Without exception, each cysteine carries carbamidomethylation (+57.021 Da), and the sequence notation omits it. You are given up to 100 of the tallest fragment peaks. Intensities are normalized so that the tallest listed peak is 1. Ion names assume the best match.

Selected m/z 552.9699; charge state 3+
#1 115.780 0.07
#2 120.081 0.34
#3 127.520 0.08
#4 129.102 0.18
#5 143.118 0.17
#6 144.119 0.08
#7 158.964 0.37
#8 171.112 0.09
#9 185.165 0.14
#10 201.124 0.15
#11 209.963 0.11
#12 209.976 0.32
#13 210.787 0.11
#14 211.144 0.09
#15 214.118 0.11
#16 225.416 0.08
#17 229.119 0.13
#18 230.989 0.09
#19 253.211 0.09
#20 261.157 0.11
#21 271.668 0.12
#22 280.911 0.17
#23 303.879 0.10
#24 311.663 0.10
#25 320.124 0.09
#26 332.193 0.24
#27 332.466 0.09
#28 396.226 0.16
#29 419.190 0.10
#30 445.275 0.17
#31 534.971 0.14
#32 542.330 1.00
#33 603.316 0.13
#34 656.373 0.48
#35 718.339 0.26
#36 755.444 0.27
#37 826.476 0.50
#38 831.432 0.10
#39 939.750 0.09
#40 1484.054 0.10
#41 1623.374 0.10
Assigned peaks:
261.157  y_2 +NK
332.193  y_3 +A
445.275  y_4 +L
542.330  y_5 +P
271.668  y_5++
656.373  y_6 +N
755.444  y_7 +V
826.476  y_8 +A
229.119  b_2 +LD
718.339  b_7
831.432  b_8 +I
129.102  y_1-H2O
201.124  a_2
143.118  GI-CO internal
171.112  GI internal
211.144  PL internal
214.118  VN internal
320.124  DFG internal
396.226  NPLA internal
419.190  DFGV internal
120.081  imm. F
Peptide matches: {"LDFGVEGIAVNPLANK": "almost certain"}
Mods: none
Chemical formula: C75H121N19O23
Theoretical neutral mass: 1655.8883 Da
Precursor mass error: -0.2 ppm
Explained intensity: 66%
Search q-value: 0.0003
Source protein: 40-residue YVTN family beta-propeller repeat protein (NVIE_012200, A0A060HIV7)
Location: 284-299
Measured neutral mass: 1655.888 Da
Order taken from the database: L1-D2, F3-G7, N15-K16

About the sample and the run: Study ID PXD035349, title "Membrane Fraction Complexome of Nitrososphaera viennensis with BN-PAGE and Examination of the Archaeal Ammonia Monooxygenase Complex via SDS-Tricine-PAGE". Taxon: Nitrososphaera viennensis EN76. The study characterises the membrane protein complexes of the ammonia-oxidizing archaeon Nitrososphaera viennensis to determine the subunit composition of the ammonia monooxygenase (AMO) complex. Membrane proteins from bioreactor-grown cells were separated by blue native PAGE, and gel bands were analysed by proteomics. The main AMO band was further resolved by SDS-Tricine-PAGE, and an AmoC band was digested with trypsin, chymotrypsin or GluC to distinguish AmoC homologs. Sample details: strain: EN76; material: membrane fraction; medium: freshwater medium with ammonium chloride and pyruvate; setting: continuous bioreactor culture; extract: n-dodecyl-beta-D-maltoside solubilised membrane proteins, gel bands. Digestion was done with trypsin. What were the spectra measured on? Q Exactive HF. Fragment m/z values are singly charged equivalents where a charge could be assigned, and as recorded otherwise.